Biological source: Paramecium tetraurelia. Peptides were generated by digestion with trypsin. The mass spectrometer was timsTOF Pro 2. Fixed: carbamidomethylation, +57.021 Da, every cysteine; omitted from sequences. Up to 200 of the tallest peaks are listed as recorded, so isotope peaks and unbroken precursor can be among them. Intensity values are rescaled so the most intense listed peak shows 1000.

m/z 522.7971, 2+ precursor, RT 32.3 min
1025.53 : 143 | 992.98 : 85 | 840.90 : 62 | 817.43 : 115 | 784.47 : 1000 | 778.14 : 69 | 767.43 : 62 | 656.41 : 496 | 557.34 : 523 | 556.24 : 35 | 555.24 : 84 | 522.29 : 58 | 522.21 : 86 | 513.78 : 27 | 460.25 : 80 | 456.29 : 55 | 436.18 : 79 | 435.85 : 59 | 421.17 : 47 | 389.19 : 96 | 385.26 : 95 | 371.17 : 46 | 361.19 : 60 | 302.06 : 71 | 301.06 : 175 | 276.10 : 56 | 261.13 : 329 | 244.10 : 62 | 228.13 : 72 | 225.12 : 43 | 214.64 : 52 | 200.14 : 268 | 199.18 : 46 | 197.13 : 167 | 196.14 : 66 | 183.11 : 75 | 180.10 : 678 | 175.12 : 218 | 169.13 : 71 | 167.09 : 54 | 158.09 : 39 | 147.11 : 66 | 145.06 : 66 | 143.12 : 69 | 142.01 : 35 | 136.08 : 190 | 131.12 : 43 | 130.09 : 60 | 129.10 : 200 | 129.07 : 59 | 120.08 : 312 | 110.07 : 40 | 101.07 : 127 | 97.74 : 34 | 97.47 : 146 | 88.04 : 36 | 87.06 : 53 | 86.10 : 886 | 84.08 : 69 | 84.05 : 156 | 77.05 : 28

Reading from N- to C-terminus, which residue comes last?
Residue: arginine (R).

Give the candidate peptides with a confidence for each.
LM[Oxidation]QVTAPLR
Match probability: 0.99
Alternative assignments: nothing close

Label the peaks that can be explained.
784.47 is y7, 86.10 is L/I immonium, 557.34 is y5, 656.41 is y6, 261.13 is b2, 200.14 is QV-CO internal, 175.12 is y1, 197.13 is b2-CH4SO, 84.05 is Q-NH3 immonium, 101.07 is Q immonium, 389.19 is b3, 385.26 is y3, 228.13 is QV internal, 276.10 is M[Oxidation]Q internal, 456.29 is y4, 371.17 is b3-H2O, 158.09 is y1-NH3

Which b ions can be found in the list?
b2 and b3.